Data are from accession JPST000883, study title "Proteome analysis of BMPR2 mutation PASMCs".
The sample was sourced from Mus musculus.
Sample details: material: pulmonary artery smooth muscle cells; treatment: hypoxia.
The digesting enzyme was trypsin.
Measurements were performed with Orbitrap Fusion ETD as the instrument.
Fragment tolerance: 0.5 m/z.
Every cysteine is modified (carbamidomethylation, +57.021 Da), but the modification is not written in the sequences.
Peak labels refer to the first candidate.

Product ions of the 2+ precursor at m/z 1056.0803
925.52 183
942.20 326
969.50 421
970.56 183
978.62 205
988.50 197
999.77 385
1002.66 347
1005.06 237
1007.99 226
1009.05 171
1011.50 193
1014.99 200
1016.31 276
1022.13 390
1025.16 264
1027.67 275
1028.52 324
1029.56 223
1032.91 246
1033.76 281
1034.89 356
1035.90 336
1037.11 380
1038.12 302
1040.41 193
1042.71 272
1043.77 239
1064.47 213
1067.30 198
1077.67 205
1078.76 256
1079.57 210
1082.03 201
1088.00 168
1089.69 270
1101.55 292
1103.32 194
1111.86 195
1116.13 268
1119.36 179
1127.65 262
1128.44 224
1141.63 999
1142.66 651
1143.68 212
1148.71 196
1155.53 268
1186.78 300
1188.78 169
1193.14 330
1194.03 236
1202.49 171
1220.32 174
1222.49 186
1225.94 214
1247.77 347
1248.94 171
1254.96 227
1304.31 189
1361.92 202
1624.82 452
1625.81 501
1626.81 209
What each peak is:
* 1141.63 = y11
* 1625.81 = y16
* 1101.55 = b11
* 1142.66 = y11 isotope
* 1626.81 = y16 isotope
Peptide: VASLDSIGNLMVSPPVKAQGK [tentative, 60%]; else IGMAIPAMAIPPVIMNTLEK picked at isotope +1 [doubtful, 5%]
Different peptides fit this precursor.